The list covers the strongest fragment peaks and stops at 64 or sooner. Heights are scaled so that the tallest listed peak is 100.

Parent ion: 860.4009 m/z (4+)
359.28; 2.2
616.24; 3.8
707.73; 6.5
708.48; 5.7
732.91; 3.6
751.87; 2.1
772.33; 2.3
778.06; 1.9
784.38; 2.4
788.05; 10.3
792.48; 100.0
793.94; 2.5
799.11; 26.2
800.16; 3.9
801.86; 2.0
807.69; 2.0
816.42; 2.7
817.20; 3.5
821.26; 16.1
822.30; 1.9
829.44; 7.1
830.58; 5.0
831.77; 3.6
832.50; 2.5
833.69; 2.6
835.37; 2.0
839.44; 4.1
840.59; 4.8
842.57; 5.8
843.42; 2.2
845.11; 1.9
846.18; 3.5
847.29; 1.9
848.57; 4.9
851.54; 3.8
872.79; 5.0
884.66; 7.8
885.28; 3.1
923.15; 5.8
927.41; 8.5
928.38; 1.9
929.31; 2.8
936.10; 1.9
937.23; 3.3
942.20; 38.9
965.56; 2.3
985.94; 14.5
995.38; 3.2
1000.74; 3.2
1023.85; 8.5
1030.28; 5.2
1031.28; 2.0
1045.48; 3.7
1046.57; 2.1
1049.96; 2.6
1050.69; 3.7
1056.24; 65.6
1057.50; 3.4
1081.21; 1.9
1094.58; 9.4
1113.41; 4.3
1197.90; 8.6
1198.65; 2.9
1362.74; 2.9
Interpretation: TGDPNMGDSAVPTHWEPYTTENSGYLEITKK
Probability: 0.90
Runners-up: none in contention
Mods: none | Formula: C150H224N38O53S | Calculated mass: 3437.5722 Da | Error: +0.7 ppm | Matched intensity: 43% | Organism: Homo sapiens | Precursor neutral mass: 3437.574 Da | Order not shown by the fragments: T1-G2, G7-D8, S9-V11, P12-H14, P17-K31
Annotated peaks: 359.28 -> y3-NH3+ | 616.24 -> b6+ | 788.05 -> b8+ | 799.11 -> y20+++ | 848.57 -> b16++ | 929.31 -> b10-NH3+ | 937.23 -> y16++ | 942.20 -> y25+++ | 985.94 -> y26+++ | 1023.85 -> y27+++ | 1030.28 -> y17++ | 1045.48 -> b11+ | 1046.57 -> b11+ M+1 | 1056.24 -> y28+++ | 1094.58 -> y29+++ | 1197.90 -> y20++

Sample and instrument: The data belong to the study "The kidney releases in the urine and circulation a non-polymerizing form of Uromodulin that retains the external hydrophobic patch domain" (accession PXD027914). Material from Homo sapiens was analysed. Recorded for this sample: method: Orbitrap Fusion Lumos, trypsin digest, CID. The proteins underwent trypsin digestion. Acquired with CID fragmentation. Fragment tolerance: 0.5 m/z.